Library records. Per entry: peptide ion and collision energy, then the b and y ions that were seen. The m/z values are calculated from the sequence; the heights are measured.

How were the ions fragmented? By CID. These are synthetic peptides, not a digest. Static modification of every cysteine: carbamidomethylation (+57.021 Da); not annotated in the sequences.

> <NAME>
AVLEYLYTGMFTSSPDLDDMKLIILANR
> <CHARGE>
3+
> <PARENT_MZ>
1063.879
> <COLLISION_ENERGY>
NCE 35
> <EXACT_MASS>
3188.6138
m/z | rel_int % | ion
:--- | :--- | :---
360.199 | 1 | y3
413.239 | 3 | b4
473.283 | 4 | y4
576.303 | 5 | b5
586.367 | 8 | y5
593.852 | 4 | y10++
689.387 | 16 | b6
699.451 | 7 | y6
765.421 | 1 | y13++
812.535 | 6 | y7
813.948 | 21 | y14++
852.450 | 15 | b7
857.464 | 53 | y15++
900.980 | 47 | y16++
940.630 | 4 | y8
951.504 | 48 | y17++
953.498 | 15 | b8
1010.519 | 7 | b9
1025.038 | 52 | y18++
1071.671 | 4 | y9
1090.558 | 27 | y19++
1119.069 | 100 | y20++
1141.560 | 13 | b10
1169.593 | 67 | y21++
1186.698 | 3 | y10
1189.550 | 1 | b21++
1251.124 | 95 | y22++
1288.628 | 14 | b11
1301.725 | 3 | y11
1302.634 | 10 | b23++
1307.666 | 33 | y23++
1359.176 | 8 | b24++
1389.198 | 17 | y24++
1389.676 | 35 | b12
1414.809 | 6 | y12
1415.718 | 12 | b25++
1453.719 | 10 | y25++
1476.708 | 8 | b13
1510.261 | 10 | y26++
1529.836 | 2 | y13
1559.796 | 1 | y27++
1563.740 | 3 | b14
1626.888 | 2 | y14
1660.793 | 2 | b15
1888.904 | 1 | b17

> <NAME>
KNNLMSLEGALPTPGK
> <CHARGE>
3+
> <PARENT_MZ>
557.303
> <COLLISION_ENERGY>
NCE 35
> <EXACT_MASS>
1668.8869
m/z | rel_int % | ion
:--- | :--- | :---
179.098 | 1 | b3++
204.134 | 2 | y2
243.145 | 2 | b2
250.147 | 3 | y5++
301.160 | 26 | b5++
301.187 | 26 | y3
306.689 | 4 | y6++
342.208 | 5 | y7++
357.188 | 3 | b3
370.719 | 4 | y8++
401.218 | 3 | b7++
402.235 | 4 | y4
435.240 | 5 | y9++
465.739 | 19 | b8++
470.272 | 6 | b4
491.782 | 10 | y10++
494.250 | 15 | b9++
499.287 | 92 | y5
529.769 | 37 | b10++
535.298 | 17 | y11++
586.311 | 100 | b11++
600.818 | 11 | y12++
601.313 | 11 | b5
612.372 | 18 | y6
634.837 | 6 | b12++
657.360 | 8 | y13++
683.409 | 9 | y7
685.361 | 72 | b13++
688.345 | 6 | b6
714.382 | 9 | y14++
733.887 | 4 | b14++
740.430 | 21 | y8
762.398 | 11 | b15++
771.403 | 11 | y15++
801.429 | 7 | b7
869.473 | 5 | y9
930.471 | 5 | b8
982.557 | 1 | y10
987.493 | 1 | b9
1058.530 | 6 | b10
1069.589 | 1 | y11
1171.614 | 2 | b11
1200.629 | 1 | y12

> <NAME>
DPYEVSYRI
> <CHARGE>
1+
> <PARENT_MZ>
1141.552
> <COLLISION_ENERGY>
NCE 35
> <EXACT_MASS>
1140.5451
m/z | rel_int % | ion
:--- | :--- | :---
376.150 | 1 | b3
451.266 | 1 | y3
505.193 | 1 | b4
538.298 | 1 | y4
604.261 | 1 | b5
637.367 | 3 | y5
691.293 | 1 | b6
766.409 | 1 | y6
854.357 | 1 | b7
929.473 | 1 | y7
1010.458 | 1 | b8
1026.526 | 100 | y8

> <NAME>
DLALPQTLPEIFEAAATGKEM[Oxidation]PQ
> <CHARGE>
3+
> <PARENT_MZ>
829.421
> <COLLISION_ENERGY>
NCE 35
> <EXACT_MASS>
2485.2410
m/z | rel_int % | ion
:--- | :--- | :---
229.118 | 1 | b2
244.129 | 7 | y2
300.155 | 15 | b3
353.165 | 1 | y6++
391.165 | 1 | y3
413.239 | 17 | b4
439.208 | 1 | y8++
510.245 | 1 | y10++
510.292 | 1 | b5
520.207 | 1 | y4
638.351 | 2 | b6
648.300 | 8 | y12++
648.302 | 8 | y5
704.842 | 4 | y13++
705.324 | 42 | y6
739.398 | 9 | b7
806.371 | 25 | y7
817.890 | 9 | y15++
852.483 | 17 | b8
874.432 | 6 | y16++
877.408 | 12 | y8
924.956 | 2 | y17++
948.445 | 5 | y9
949.535 | 4 | b9
984.028 | 1 | b19++
988.985 | 2 | y18++
1019.483 | 8 | y10
1037.512 | 95 | y19++
1048.549 | 6 | b20++
1078.578 | 2 | b10
1094.054 | 11 | y20++
1122.067 | 100 | b21++
1129.572 | 5 | y21++
1148.525 | 1 | y11
1170.593 | 14 | b22++
1191.662 | 2 | b11
1295.594 | 1 | y12
1338.730 | 1 | b12
1408.678 | 1 | y13
1467.773 | 1 | b13
1537.720 | 1 | y14
1538.810 | 1 | b14
1609.847 | 1 | b15
1634.773 | 1 | y15
1680.884 | 1 | b16
1781.932 | 1 | b17
1838.953 | 1 | b18
1967.048 | 1 | b19

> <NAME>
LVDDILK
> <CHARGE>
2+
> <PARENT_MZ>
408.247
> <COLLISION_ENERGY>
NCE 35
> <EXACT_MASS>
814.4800
m/z | rel_int % | ion
:--- | :--- | :---
147.113 | 1 | y1
213.160 | 31 | b2
260.197 | 1 | y2
302.171 | 1 | y5++
328.187 | 1 | b3
351.705 | 1 | y6++
373.281 | 2 | y3
443.214 | 1 | b4
488.308 | 3 | y4
556.298 | 1 | b5
603.335 | 100 | y5
669.382 | 2 | b6
702.403 | 15 | y6

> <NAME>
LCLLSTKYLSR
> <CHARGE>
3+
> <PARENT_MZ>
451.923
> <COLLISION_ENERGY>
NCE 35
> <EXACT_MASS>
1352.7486
m/z | rel_int % | ion
:--- | :--- | :---
175.119 | 1 | y1
262.151 | 2 | y2
269.653 | 2 | y4++
274.122 | 29 | b2
333.700 | 1 | y5++
375.235 | 5 | y3
384.224 | 2 | y6++
387.206 | 6 | b3
427.740 | 13 | y7++
484.282 | 22 | y8++
490.268 | 1 | b8++
500.290 | 2 | b4
538.298 | 15 | y4
540.824 | 100 | y9++
546.810 | 1 | b9++
587.322 | 1 | b5
590.326 | 1 | b10++
620.840 | 69 | y10++
666.393 | 1 | y5
688.370 | 1 | b6
767.441 | 1 | y6
816.465 | 1 | b7
854.473 | 2 | y7
967.557 | 1 | y8
979.528 | 1 | b8

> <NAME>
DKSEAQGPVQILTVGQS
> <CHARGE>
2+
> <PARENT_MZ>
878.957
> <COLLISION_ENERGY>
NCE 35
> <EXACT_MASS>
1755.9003
m/z | rel_int % | ion
:--- | :--- | :---
244.129 | 1 | b2
291.130 | 11 | y3
331.161 | 2 | b3
390.198 | 11 | y4
407.190 | 1 | b8++
460.204 | 6 | b4
491.246 | 28 | y5
531.241 | 13 | b5
577.296 | 2 | b11++
604.330 | 25 | y6
633.838 | 3 | b12++
659.299 | 43 | b6
684.362 | 15 | b13++
716.321 | 37 | b7
717.414 | 24 | y7
733.896 | 38 | b14++
762.407 | 18 | b15++
813.374 | 3 | b8
821.444 | 4 | y16++
826.436 | 93 | b16++
845.473 | 26 | y8
912.442 | 33 | b9
944.541 | 1 | y9
1040.501 | 31 | b10
1041.594 | 22 | y10
1098.615 | 45 | y11
1153.585 | 55 | b11
1226.674 | 15 | y12
1266.669 | 91 | b12
1297.711 | 10 | y13
1367.717 | 38 | b13
1426.754 | 2 | y14
1466.785 | 100 | b14
1513.786 | 5 | y15
1523.806 | 14 | b15

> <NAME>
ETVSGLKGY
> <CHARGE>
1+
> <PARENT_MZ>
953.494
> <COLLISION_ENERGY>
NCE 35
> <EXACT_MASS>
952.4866
m/z | rel_int % | ion
:--- | :--- | :---
330.166 | 1 | b3
367.198 | 63 | y3
417.198 | 2 | b4
474.219 | 5 | b5
480.282 | 12 | y4
537.303 | 23 | y5
587.304 | 46 | b6
624.335 | 55 | y6
715.398 | 23 | b7
723.404 | 23 | y7
772.420 | 100 | b8
824.451 | 20 | y8

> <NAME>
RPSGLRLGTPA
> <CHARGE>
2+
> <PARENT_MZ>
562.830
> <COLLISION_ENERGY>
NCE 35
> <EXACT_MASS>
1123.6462
m/z | rel_int % | ion
:--- | :--- | :---
187.108 | 44 | y2
254.161 | 7 | b2
288.155 | 1 | y3
334.204 | 40 | b6++
341.193 | 2 | b3
345.177 | 1 | y4
364.227 | 1 | y7++
390.746 | 5 | b7++
398.215 | 2 | b4
419.256 | 16 | b8++
458.261 | 2 | y5
469.780 | 40 | b9++
484.780 | 29 | y10++
511.299 | 17 | b5
518.307 | 69 | b10++
614.362 | 2 | y6
667.400 | 5 | b6
727.446 | 4 | y7
784.468 | 8 | y8
837.505 | 1 | b8
871.500 | 14 | y9
938.553 | 1 | b9
968.552 | 100 | y10

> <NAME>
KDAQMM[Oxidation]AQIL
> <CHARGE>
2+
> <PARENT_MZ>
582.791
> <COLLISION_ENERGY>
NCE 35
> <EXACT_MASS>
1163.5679
m/z | rel_int % | ion
:--- | :--- | :---
244.129 | 1 | b2
245.186 | 13 | y2
315.166 | 2 | b3
361.154 | 1 | b6++
373.245 | 5 | y3
396.673 | 3 | b7++
443.225 | 7 | b4
444.282 | 7 | y4
460.702 | 21 | b8++
517.244 | 100 | b9++
574.265 | 17 | b5
591.317 | 4 | y5
721.301 | 8 | b6
722.358 | 6 | y6
792.338 | 17 | b7
850.416 | 1 | y7
920.396 | 52 | b8
921.453 | 20 | y8
1033.480 | 5 | b9
1036.480 | 4 | y9

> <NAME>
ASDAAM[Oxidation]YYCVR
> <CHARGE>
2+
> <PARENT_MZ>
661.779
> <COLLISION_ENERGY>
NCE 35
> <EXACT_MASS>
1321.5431
m/z | rel_int % | ion
:--- | :--- | :---
274.103 | 20 | b3
274.187 | 20 | y2
345.140 | 17 | b4
416.178 | 40 | b5
434.218 | 96 | y3
454.194 | 8 | y6++
525.231 | 6 | y8++
563.213 | 30 | b6
582.744 | 44 | y9++
597.281 | 93 | y4
626.260 | 30 | y10++
726.276 | 34 | b7
760.345 | 98 | y5
889.340 | 40 | b8
907.380 | 100 | y6
978.417 | 66 | y7
1049.370 | 27 | b9
1049.454 | 27 | y8
1148.439 | 29 | b10
1164.481 | 6 | y9

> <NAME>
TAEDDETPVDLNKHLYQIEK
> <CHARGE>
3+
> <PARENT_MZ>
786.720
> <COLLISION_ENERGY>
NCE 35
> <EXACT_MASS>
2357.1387
m/z | rel_int % | ion
:--- | :--- | :---
259.153 | 1 | y4++
276.155 | 1 | y2
302.135 | 7 | b3
389.239 | 3 | y3
397.226 | 1 | y6++
417.162 | 7 | b4
465.756 | 5 | y7++
517.298 | 3 | y4
529.803 | 3 | y8++
532.189 | 8 | b5
586.825 | 4 | y9++
643.367 | 36 | y10++
661.231 | 7 | b6
680.361 | 11 | y5
700.880 | 13 | y11++
714.828 | 2 | b13++
750.414 | 2 | y12++
762.279 | 11 | b7
793.445 | 5 | y6
798.941 | 100 | y13++
839.900 | 3 | b15++
849.465 | 87 | y14++
859.332 | 2 | b8
913.986 | 68 | y15++
921.431 | 2 | b16++
930.504 | 14 | y7
958.400 | 2 | b9
971.499 | 89 | y16++
1042.003 | 3 | b18++
1058.599 | 2 | y8
1073.427 | 7 | b10
1129.053 | 17 | y19++
1172.642 | 3 | y9
1186.511 | 1 | b11
1285.726 | 4 | y10
1300.554 | 1 | b12
1400.753 | 1 | y11
1428.649 | 1 | b13
1596.874 | 1 | y13
1678.792 | 1 | b15
1697.922 | 1 | y14

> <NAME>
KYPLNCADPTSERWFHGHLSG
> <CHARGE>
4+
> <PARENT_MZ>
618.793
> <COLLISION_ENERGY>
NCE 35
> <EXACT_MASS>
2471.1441
m/z | rel_int % | ion
:--- | :--- | :---
195.113 | 1 | b3++
203.103 | 1 | y6+++
207.111 | 1 | y4++
251.655 | 1 | b4++
252.126 | 1 | y7+++
276.155 | 1 | y3
292.166 | 9 | b2
304.151 | 1 | y6++
308.676 | 3 | b5++
314.152 | 1 | y8+++
366.186 | 2 | y9+++
388.692 | 9 | b6++
389.218 | 9 | b3
409.200 | 1 | y10+++
413.214 | 1 | y4
424.210 | 6 | b7++
438.211 | 1 | y11+++
470.236 | 3 | y5
481.724 | 5 | b8++
502.302 | 7 | b4
504.244 | 31 | y13+++
511.577 | 1 | b13+++
530.250 | 1 | b9++
542.587 | 10 | y14+++
548.775 | 1 | y9++
566.266 | 4 | y15+++
573.603 | 3 | b14+++
580.774 | 2 | b10++
607.295 | 13 | y6
624.290 | 1 | b11++
656.813 | 7 | y11++
668.312 | 2 | b16+++
687.320 | 1 | b17+++
695.318 | 2 | y18+++
707.337 | 6 | y12++
727.669 | 35 | y19+++
733.006 | 6 | b18+++
754.363 | 1 | y7
755.863 | 100 | y13++
766.862 | 2 | b13++
770.701 | 11 | b19+++
776.376 | 9 | b6
782.024 | 24 | y20+++
799.711 | 1 | b20+++
813.376 | 59 | y14++
847.413 | 7 | b7
848.895 | 23 | y15++
928.910 | 5 | y16++
933.436 | 1 | b15++
940.442 | 1 | y8
962.440 | 17 | b8
985.932 | 1 | y17++
1030.476 | 1 | b17++
1042.474 | 1 | y18++
1059.493 | 1 | b9
1096.544 | 1 | y9
1160.541 | 1 | b10
1225.586 | 1 | y10
1376.615 | 1 | b12
1510.719 | 1 | y13

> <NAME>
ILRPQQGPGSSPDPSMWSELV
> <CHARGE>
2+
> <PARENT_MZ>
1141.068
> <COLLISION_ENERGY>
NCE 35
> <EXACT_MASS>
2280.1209
m/z | rel_int % | ion
:--- | :--- | :---
360.213 | 1 | y3
383.277 | 15 | b3
447.245 | 1 | y4
480.329 | 1 | b4
561.307 | 1 | b11++
608.388 | 7 | b5
633.324 | 7 | y5
667.347 | 1 | b13++
736.446 | 23 | b6
759.389 | 1 | b15++
764.365 | 3 | y6
793.468 | 19 | b7
824.909 | 3 | b16++
851.397 | 1 | y7
890.521 | 2 | b8
947.542 | 9 | b9
948.450 | 65 | y8
961.465 | 16 | b18++
1027.984 | 33 | y19++
1034.574 | 32 | b10
1063.476 | 2 | y9
1084.526 | 4 | y20++
1121.606 | 51 | b11
1160.529 | 33 | y10
1218.659 | 1 | b12
1247.561 | 25 | y11
1333.686 | 100 | b13
1334.593 | 56 | y12
1391.615 | 1 | y13
1430.739 | 2 | b14
1488.667 | 17 | y14
1517.771 | 10 | b15
1545.689 | 21 | y15
1648.811 | 29 | b16
1673.748 | 4 | y16
1801.806 | 1 | y17
1834.891 | 8 | b17
1898.859 | 31 | y18
1921.922 | 1 | b18